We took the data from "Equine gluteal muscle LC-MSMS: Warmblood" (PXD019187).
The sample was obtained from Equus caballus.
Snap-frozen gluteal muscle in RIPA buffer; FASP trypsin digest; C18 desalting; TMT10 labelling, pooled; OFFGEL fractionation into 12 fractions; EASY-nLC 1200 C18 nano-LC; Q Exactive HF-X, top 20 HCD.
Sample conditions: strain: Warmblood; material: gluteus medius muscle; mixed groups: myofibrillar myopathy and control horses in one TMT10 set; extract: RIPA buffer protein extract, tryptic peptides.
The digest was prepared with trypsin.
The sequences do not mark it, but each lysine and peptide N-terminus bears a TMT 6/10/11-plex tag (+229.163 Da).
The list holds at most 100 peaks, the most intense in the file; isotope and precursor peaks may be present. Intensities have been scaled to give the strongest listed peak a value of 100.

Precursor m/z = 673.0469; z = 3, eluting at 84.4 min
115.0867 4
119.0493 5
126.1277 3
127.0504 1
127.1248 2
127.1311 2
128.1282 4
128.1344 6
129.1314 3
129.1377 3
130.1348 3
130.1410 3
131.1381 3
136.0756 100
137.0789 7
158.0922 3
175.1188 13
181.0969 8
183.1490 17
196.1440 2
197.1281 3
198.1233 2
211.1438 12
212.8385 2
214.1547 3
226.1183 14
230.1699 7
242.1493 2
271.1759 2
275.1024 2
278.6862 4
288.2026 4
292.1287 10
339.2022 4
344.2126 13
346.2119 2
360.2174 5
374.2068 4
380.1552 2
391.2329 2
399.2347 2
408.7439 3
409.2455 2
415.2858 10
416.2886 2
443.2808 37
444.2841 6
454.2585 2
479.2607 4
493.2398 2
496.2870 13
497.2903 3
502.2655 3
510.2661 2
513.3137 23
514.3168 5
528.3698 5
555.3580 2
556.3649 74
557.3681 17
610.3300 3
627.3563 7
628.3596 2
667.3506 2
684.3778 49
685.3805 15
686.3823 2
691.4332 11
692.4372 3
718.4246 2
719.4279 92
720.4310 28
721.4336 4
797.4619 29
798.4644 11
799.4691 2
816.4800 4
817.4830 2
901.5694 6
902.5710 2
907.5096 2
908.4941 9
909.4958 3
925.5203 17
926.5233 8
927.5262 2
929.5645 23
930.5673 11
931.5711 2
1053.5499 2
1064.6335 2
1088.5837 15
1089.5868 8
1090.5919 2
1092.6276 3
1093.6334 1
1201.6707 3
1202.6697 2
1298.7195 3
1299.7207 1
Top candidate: NVLYPLYQLGNPQLR
Conf.: 99%
Modifications: only the fixed ones
Molecular formula: C91[13C]4H150N23[15N]O24
Monoisotopic mass: 2016.1359 Da
Precursor error: -8.5 ppm
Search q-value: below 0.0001
Neutral mass: 2016.119 Da
Stretches of unproven order: P12-Q13
Fragment matches:
reporter: 126.1277
reporter: 127.1248
reporter: 127.1311
reporter: 128.1282
reporter: 128.1344
reporter: 129.1314
reporter: 129.1377
reporter: 130.1348
reporter: 130.1410
reporter: 131.1381
immonium Y: 136.0756
immonium Y 13C: 137.0789
y1-NH3: 158.0922
y1: 175.1188
internal PL-CO: 183.1490
internal PQ-CO: 198.1233
internal PL: 211.1438
internal QL-CO: 214.1547
internal PQ: 226.1183
intact tag: 230.1699
internal QL: 242.1493
y2-NH3: 271.1759
y2: 288.2026
internal YQ: 292.1287
internal PQL: 339.2022
b1: 344.2126
internal LYP: 374.2068
y7++: 399.2347
a2: 415.2858
a2 13C: 416.2886
b2: 443.2808
b2 13C: 444.2841
y4-NH3: 496.2870
y4-NH3 13C: 497.2903
internal PLYQ: 502.2655
y4: 513.3137
y4 13C: 514.3168
a3: 528.3698
b3: 556.3649
b3 13C: 557.3681
y5-NH3: 610.3300
y5: 627.3563
y5 13C: 628.3596
y6-NH3: 667.3506
y6: 684.3778
y6 13C: 685.3805
y6 13C2: 686.3823
a4: 691.4332
a4 13C: 692.4372
b4: 719.4279
b4 13C: 720.4310
b4 13C2: 721.4336
y7: 797.4619
y7 13C: 798.4644
y7 13C2: 799.4691
b5: 816.4800
b5 13C: 817.4830
a6: 901.5694
a6 13C: 902.5710
y8-NH3: 908.4941
y8-NH3 13C: 909.4958
y8: 925.5203
y8 13C: 926.5233
y8 13C2: 927.5262
b6: 929.5645
b6 13C: 930.5673
b6 13C2: 931.5711
a7: 1064.6335
y9: 1088.5837
y9 13C: 1089.5868
y9 13C2: 1090.5919
b7: 1092.6276
b7 13C: 1093.6334
y10: 1201.6707
y10 13C: 1202.6697
y11: 1298.7195
y11 13C: 1299.7207